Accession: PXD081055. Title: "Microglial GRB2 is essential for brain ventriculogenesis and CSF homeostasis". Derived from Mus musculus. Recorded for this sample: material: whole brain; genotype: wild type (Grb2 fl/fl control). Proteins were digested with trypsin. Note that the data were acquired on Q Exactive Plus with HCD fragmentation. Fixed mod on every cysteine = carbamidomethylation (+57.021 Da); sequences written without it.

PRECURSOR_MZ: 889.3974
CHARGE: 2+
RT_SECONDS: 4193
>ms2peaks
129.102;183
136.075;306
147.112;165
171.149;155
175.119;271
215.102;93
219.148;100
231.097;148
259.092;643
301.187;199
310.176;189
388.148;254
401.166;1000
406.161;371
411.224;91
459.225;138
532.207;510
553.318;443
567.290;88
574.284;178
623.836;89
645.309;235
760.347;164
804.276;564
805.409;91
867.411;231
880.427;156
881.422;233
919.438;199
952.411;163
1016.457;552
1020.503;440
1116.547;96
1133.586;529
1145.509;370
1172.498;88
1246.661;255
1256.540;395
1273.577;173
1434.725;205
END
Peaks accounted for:
y1-H2O	129.102
imm. Y	136.075
y1	147.112
a2	231.097
b2	259.092
y2	310.176
b3-H2O	388.148
b3	406.161
y3	411.224
y4	574.284
y6	760.347
y10	1145.509
y11-NH3	1256.540
y11	1273.577
Peptide call: EEFVQEGAQDAYTYK (confidence 0.99)
Precursor mass error: -2.3 ppm; Bond coverage: 9 of 14; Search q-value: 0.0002; From protein: Vesicular glutamate transporter 2 (Slc17a6, Q8BLE7); Position in protein: 562-576; Species: Mus musculus